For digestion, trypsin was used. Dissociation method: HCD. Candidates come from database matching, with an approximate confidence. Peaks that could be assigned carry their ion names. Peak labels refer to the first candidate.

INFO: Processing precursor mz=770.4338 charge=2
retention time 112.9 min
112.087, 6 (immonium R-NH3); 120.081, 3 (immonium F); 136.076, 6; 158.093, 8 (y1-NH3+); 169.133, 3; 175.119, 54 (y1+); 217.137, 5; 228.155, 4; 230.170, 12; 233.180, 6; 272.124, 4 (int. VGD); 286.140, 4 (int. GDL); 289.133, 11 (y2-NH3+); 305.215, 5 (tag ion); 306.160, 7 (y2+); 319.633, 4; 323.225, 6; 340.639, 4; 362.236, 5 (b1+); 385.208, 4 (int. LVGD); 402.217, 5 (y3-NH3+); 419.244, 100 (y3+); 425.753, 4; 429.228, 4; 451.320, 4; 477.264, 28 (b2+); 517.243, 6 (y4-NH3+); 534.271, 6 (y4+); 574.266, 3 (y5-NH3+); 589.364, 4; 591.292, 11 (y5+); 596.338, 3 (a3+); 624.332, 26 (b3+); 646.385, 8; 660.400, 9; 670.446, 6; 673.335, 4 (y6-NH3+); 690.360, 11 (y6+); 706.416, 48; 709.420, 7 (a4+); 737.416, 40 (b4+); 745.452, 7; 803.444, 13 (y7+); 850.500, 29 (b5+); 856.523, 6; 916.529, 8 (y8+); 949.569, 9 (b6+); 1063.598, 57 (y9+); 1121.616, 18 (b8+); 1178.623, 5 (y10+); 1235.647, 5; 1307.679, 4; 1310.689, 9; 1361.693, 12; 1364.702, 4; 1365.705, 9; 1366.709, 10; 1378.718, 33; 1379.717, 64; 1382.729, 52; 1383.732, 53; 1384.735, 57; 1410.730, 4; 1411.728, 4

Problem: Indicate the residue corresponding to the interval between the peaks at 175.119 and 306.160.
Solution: For a gap of 131.041, the match is methionine (M), with residue mass 131.040.

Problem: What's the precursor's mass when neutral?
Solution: Applying (m/z − 1.00728) × 2 yields 1538.853 Da.

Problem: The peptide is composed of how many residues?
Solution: 11 residues.

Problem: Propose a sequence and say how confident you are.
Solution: {"(+304.21)-GDFILVGDLMR": "99%"}

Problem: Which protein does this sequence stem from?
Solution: DNA damage-binding protein 1 (DDB1, Q16531, Homo sapiens), residues 918 to 928.

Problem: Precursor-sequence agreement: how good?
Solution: Referenced to the computed m/z of 770.4298, the error is +5.1 ppm.

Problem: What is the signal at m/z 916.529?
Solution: Peak m/z 916.529 -> y8+: the last 8 residues (ILVGDLMR), charge 1+.